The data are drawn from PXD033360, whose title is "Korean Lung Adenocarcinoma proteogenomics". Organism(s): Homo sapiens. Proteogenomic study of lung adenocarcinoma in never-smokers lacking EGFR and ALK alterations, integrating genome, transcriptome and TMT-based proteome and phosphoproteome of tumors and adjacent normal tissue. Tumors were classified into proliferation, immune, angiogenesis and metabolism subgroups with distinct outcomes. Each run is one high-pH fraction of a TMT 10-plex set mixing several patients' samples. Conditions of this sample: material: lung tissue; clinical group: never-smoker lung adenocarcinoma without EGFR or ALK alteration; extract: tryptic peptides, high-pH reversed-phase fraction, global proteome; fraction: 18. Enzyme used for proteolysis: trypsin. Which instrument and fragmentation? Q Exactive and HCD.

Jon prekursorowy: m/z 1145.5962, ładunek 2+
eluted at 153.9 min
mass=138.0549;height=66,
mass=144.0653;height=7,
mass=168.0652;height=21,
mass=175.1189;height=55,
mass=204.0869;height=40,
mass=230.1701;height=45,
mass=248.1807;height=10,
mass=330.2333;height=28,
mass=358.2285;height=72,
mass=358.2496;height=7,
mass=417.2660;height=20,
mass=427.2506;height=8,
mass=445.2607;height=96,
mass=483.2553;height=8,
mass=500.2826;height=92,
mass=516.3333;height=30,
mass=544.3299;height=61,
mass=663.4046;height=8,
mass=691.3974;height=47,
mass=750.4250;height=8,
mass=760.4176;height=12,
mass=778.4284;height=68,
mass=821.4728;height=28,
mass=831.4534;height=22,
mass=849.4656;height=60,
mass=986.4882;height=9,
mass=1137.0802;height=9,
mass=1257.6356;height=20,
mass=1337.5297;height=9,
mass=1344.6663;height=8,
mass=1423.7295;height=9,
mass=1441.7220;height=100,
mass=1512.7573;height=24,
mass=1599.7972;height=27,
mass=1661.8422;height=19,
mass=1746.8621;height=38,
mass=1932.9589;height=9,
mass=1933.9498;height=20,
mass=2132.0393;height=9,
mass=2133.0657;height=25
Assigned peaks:
- 175.12: y1 +R
- 500.28: y4 +PLD
- 986.49: y10
- 1257.64: y13 +LSA
- 1344.67: y14 +S
- 1441.72: y15 +P
- 1512.76: y16 +A
- 1599.80: y17 +S
- 1746.86: y18 +F
- 1932.96: y20 +SV
- 358.23: b1 +(tmt)-Q
- 445.26: b2 +S
- 544.33: b3 +V
- 691.40: b4 +F
- 778.43: b5 +S
- 849.47: b6 +A
- 483.26: y4-17
- 427.25: b2-18
- 760.42: b5-18
- 831.45: b6-18
- 330.23: a1
- 417.27: a2
- 516.33: a3
- 663.40: a4
- 821.47: a6
- 1137.08: precursor-17^2+
- 230.17: whole tag
- 1933.95: y20 13C
Leading candidate: (tmt)-QSVFSAPSLSAGASAAEPLDR
Confidence: confident
Mods: a TMT 6/10/11-plex tag on the N-terminus
Molecular formula: C96[13C]4H161N26[15N]O34
Calculated monoisotopic mass: 2289.1804 Da
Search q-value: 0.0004
Protein match: Inositol 1,4,5-trisphosphate-gated calcium channel ITPR3 (ITPR3, Q14573)
Observed mass: 2289.178 Da
Residues the ladder does not order: L9-A11, G12-E17, P18-D20